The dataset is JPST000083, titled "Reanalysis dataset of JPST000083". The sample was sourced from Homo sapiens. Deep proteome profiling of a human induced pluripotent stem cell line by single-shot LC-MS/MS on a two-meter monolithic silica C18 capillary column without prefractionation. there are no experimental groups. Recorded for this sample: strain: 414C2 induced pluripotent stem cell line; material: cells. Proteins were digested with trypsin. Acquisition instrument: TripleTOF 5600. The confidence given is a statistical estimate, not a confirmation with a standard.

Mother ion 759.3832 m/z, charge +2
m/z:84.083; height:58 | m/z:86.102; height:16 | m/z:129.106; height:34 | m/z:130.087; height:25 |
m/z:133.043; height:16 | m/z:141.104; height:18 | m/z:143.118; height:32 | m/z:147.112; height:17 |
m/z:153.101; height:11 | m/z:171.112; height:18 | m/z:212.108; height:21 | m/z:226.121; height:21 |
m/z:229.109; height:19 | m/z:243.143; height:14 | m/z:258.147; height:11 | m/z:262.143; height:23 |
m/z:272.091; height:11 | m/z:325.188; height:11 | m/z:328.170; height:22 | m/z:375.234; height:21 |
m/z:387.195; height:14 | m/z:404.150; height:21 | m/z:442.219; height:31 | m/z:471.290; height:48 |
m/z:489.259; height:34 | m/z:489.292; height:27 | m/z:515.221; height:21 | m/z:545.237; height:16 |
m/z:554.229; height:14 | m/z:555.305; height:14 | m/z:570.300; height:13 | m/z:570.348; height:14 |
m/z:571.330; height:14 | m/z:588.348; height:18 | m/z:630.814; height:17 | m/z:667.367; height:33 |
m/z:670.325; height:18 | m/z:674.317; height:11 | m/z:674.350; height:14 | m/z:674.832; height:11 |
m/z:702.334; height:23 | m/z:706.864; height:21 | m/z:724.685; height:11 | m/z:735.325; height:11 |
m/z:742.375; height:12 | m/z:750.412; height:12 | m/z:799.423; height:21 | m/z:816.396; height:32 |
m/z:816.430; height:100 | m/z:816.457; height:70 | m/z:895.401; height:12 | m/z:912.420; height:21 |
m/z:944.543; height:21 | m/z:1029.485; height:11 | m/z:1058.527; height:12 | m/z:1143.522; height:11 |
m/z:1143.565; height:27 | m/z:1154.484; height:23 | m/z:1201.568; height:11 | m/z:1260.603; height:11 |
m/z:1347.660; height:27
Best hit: GLSSDNKPMVNLDK
Confidence in the match: 0.99
Mods: none
Calculated mass: 1516.7555 Da
Error: -2.4 ppm
Explained intensity: 34%
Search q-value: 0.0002
Protein: SAP domain-containing ribonucleoprotein (SARNP, P82979)
Taxon: Homo sapiens
Peak labels: y1-NH3+ at 130.087, a2+ at 143.118, y1+ at 147.112, b2-H2O+ at 153.101, b2+ at 171.112, b3+ at 258.147, y2+ at 262.143, PMV internal at 328.170, y4+ at 489.259, y11++ at 630.814, y12++ at 674.317, b7+ at 702.334, y7+ at 816.430, b9-H2O+ at 912.420, b10+ at 1029.485, b11+ at 1143.565, y11+ at 1260.603, y12+ at 1347.660